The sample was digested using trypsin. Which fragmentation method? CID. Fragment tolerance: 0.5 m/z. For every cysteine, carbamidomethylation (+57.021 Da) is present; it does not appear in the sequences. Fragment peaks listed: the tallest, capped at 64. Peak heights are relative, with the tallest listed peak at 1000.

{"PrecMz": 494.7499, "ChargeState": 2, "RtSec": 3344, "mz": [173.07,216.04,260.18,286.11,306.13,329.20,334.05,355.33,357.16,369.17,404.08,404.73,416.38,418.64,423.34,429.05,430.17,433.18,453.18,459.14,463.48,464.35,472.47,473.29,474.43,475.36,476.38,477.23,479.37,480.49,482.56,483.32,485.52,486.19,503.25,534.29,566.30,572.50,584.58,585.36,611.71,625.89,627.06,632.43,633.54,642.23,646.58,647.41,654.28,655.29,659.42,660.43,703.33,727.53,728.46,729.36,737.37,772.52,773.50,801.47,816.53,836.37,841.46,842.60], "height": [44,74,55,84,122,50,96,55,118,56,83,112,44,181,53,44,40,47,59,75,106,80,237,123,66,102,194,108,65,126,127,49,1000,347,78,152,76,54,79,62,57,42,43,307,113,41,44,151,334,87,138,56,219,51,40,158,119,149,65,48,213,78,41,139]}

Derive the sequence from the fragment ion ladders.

The 2+ precursor at m/z 494.7499 corresponds to a neutral mass of 987.485 Da.

y series (read from the C-terminus; start 19.018, water plus a proton):
y(n) 404.08: +385.06 = a gap, left open
y(n) 503.25: +99.17 = V
y(n) 632.43: +129.18 = E
y(n) 703.33: +70.90 = A
y(n) 816.53: +113.20 = L/I
From the final y ion to the full peptide (MH+): 171.96 = a gap that fits A + T, or D + G (order open)

b ladder, read from the N-terminal end, beginning with a proton (1.007):
b(n) 173.07: +172.06 = a gap that fits A + T, or D + G (order open)
b(n) 286.11: +113.04 = L/I
b(n) 357.16: +71.05 = A
b(n) 642.23: +285.07 = a gap that fits E + R, or V + W (order open)
b(n) 842.60: +200.37 = a gap that fits A + E, or L/I + S, or T + V (order open)
MH+ less water exceeds the last b ion by 127.88, corresponding to K/Q

Between the cleavages of b 642.23 and y 404.08, by the precursor mass: 56.81 = G

Combined: [172.06 Da]LAEVG[200.37 Da](K/Q). These steps give only the mass of each gap. Mass does not tell L from I, so L stands for either.

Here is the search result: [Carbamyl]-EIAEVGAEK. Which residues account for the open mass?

Gap 172.06 -> [Carbamyl]-E (172.048)
Gap 200.37 -> AE (200.080)
Calculated mass 987.487 Da; observed 987.485 Da.

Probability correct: 90%
Matched peaks: 173.07: b1+, 286.11: b2+, 357.16: b3+, 404.08: y4+, 485.52: precursor-H2O++, 503.25: y5+, 632.43: y6+, 633.54: y6+ isotope, 642.23: b6+, 703.33: y7+, 816.53: y8+, 842.60: b8+